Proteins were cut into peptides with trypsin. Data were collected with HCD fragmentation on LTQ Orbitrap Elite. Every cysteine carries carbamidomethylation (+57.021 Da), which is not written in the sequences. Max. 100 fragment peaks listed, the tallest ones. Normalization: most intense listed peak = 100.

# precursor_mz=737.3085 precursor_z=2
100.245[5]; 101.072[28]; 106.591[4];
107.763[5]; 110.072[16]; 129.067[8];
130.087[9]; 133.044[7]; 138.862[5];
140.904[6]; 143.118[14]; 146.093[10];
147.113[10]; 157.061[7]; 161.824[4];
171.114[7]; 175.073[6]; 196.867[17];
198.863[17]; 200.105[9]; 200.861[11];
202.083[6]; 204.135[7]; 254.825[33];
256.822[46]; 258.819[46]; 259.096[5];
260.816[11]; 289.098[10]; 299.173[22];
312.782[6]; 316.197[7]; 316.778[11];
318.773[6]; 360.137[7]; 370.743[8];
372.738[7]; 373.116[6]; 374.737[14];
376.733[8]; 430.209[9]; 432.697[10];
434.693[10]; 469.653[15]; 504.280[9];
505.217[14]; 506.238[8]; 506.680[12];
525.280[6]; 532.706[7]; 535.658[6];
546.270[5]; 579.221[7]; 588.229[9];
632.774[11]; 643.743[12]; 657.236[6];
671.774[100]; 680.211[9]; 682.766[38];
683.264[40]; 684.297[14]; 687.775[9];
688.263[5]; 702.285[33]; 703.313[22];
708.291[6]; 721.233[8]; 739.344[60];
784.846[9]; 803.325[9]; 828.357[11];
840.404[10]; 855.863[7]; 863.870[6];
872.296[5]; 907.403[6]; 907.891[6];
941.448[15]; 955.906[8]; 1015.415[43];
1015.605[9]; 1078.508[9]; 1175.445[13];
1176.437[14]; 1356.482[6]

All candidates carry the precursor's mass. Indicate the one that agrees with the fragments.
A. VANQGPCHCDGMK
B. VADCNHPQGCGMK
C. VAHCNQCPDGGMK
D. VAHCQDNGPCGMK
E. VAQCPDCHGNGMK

E, peptide VAQCPDCHGNGMK. How many b and y ions match? 4 for A, 3 for B, 3 for C, 3 for D and 9 for E.

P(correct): 99%
Peaks accounted for: y9 1015.42, imm. Q 101.07, b3 299.17, imm. H 110.07, a2 143.12, y10 1175.45, y11-NH3++ 643.74, y1 147.11, y7 803.33, y10++ 588.23, y1-NH3 130.09, y12++ 687.78, y5 506.24, b2 171.11, imm. C(cam) 133.04, y10-H2O++ 579.22